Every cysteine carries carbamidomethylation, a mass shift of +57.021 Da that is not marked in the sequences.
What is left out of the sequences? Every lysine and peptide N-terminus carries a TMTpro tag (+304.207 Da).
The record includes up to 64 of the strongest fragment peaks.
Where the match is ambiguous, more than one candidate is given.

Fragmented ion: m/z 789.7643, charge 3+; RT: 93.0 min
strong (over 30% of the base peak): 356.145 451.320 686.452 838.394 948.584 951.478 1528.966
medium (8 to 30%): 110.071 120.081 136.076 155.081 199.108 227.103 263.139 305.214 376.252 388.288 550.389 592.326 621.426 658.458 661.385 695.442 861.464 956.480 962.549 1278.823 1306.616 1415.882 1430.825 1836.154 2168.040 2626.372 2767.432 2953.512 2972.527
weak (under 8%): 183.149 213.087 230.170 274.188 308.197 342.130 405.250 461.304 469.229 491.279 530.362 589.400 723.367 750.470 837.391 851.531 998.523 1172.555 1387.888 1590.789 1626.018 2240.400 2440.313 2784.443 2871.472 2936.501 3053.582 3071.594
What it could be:
* ADTMDLPEELPGVKPF: 0.99
Mods: only the fixed ones; Formula: C95[13C]14H173N19[15N]4O32S; Calculated monoisotopic mass: 2366.2689 Da; Precursor mass error: +0.9 ppm; Share of listed intensity explained: 47%; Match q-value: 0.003; Protein match: Methylmalonyl-CoA mutase, mitochondrial (Mmut, D3ZKG1); Protein's organism: Rattus norvegicus; Measured neutral mass: 2366.271 Da; Peptide ends: one end was not made by the enzyme; Order not fixed by the main ion series: P7-E9, G12-V13, P15-F16
Assigned peaks: {"y2": 263.139, "y3": 695.442, "y5": 851.531, "y6": 948.584, "b1": 376.252, "b2": 491.279, "b3": 592.326, "b4": 723.367, "b5": 838.394, "b6": 951.478, "b9": 1306.616, "int(PEE)": 356.145, "int(LPEE)": 469.229, "int(GVK)": 589.400, "int(PGVK)": 686.452, "imm(F)": 120.081, "tag ion": 305.214}

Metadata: The sample was sourced from Rattus norvegicus. Sample conditions: material: hippocampus; time: young adult (8 weeks old at start); tmt mix: ethanol gavage and water gavage rats; fraction: 22. Digestion of the proteins employed trypsin. MS/MS acquired on Q Exactive HF.